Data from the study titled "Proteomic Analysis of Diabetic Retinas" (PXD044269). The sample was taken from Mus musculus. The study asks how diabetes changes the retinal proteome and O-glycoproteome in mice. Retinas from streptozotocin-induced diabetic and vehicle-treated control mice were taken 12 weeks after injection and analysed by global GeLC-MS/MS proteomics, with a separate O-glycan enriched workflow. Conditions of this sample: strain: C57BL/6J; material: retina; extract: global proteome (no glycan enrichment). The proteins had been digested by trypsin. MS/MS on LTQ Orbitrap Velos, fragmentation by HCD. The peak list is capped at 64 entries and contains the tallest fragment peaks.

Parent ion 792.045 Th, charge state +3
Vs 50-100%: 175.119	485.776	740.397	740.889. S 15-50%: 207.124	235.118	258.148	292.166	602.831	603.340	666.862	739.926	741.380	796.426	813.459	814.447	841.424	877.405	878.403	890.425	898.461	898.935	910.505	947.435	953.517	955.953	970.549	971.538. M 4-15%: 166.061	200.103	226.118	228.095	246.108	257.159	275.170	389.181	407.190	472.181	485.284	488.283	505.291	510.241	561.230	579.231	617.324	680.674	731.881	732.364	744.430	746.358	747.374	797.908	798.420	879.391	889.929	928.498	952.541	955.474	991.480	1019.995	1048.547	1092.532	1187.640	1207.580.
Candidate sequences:
1) GDYKDNSDFGAPHPQVQ[Deamidated]SVRR (0.55)
2) GDYKDNSDFGAPHPQ[Deamidated]VQSVRR (0.35)
These differ only in where the modification sits.
Precursor neutral mass: 2373.113 Da
Peaks accounted for, taking the likeliest candidate: [(175.119, "y1"), (970.549, "y8"), (485.776, "y8²⁺"), (602.831, "y10²⁺"), (666.862, "y12²⁺"), (740.397, "y13²⁺"), (797.908, "y14²⁺"), (841.424, "y15²⁺"), (898.461, "y16²⁺"), (955.953, "y17²⁺"), (1019.995, "y18²⁺"), (579.231, "b5"), (952.541, "y8-H2O"), (953.517, "y8-NH3"), (1187.640, "y10-NH3"), (731.881, "y13-NH3²⁺"), (889.929, "y16-NH3²⁺"), (947.435, "y17-NH3²⁺"), (1092.532, "y19-H2O²⁺"), (561.230, "b5-H2O"), (207.124, "internal-PH-CO"), (226.118, "internal-PQ"), (235.118, "internal-PH"), (292.166, "internal-YK"), (407.190, "internal-DYK"), (890.425, "y16-NH3²⁺+i")]